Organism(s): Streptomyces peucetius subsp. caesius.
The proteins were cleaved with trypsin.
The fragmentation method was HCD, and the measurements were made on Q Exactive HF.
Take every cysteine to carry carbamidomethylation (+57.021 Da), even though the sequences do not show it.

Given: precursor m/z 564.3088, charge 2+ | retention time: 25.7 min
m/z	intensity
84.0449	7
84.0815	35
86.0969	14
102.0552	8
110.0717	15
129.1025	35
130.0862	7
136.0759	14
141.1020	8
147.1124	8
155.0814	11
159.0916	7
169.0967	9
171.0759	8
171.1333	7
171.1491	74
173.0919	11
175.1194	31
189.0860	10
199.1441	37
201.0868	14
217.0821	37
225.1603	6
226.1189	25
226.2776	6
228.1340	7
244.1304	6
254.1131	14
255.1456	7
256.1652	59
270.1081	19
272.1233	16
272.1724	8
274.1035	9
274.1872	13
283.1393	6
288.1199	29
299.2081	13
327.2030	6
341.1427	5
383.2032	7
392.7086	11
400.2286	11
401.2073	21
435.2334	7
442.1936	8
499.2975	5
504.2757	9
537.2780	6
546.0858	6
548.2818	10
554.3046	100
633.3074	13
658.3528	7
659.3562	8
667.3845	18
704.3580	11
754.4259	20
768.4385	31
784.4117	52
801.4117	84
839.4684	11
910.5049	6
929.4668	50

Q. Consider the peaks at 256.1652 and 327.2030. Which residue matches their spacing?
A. A gap of 71.0378 fits alanine (A), residue mass 71.0371.

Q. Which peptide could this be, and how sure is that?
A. VVGAPAETEVR
Assignment confidence: 99%

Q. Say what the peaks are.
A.
- 84.0449: immonium E-H2O
- 102.0552: immonium E
- 171.1491: a2
- 175.1194: y1
- 199.1441: b2
- 226.1189: int GAP
- 228.1340: int VGA
- 256.1652: b3
- 274.1872: y2
- 299.2081: a4
- 327.2030: b4
- 401.2073: y7++
- 504.2757: y4
- 704.3580: y6
- 801.4117: y7
- 929.4668: y9